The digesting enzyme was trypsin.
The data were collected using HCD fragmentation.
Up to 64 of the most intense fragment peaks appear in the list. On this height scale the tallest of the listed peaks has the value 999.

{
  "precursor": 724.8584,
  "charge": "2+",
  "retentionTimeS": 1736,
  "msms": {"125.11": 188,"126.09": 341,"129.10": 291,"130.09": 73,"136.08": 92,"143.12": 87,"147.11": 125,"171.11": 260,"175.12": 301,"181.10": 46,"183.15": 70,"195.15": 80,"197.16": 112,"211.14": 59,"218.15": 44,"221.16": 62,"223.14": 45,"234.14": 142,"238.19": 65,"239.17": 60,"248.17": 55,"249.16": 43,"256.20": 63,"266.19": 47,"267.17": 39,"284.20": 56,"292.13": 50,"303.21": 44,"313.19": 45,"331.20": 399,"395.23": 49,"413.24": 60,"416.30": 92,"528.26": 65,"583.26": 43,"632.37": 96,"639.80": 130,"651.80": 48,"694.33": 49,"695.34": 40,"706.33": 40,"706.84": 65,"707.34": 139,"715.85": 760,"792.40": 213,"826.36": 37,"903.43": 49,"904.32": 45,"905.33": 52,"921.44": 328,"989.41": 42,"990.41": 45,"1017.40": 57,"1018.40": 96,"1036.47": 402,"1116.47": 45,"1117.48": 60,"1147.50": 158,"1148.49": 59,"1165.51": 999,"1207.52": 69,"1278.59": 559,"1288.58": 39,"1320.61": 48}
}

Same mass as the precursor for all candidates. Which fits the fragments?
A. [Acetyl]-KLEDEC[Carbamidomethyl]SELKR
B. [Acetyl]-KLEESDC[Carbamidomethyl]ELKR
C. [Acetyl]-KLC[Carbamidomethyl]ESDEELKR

Option A: [Acetyl]-KLEDEC[Carbamidomethyl]SELKR. Matched b and y ion counts: 15 for A, 11 for B and 9 for C.

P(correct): 99%
Explained peaks:
ion	m/z
y1	175.12
y2	303.21
y3	416.30
y5	632.37
y6	792.40
y7	921.44
y8	1036.47
y9	1165.51
y9^2+	583.26
y10	1278.59
y10^2+	639.80
b1	171.11
b2	284.20
b3	413.24
b4	528.26
y7-H2O	903.43
y9-H2O	1147.50
y9-NH3	1148.49
b2-H2O	266.19
b2-NH3	267.17
b3-H2O	395.23
a1	143.12
a2	256.20
precursor-H2O^2+	715.85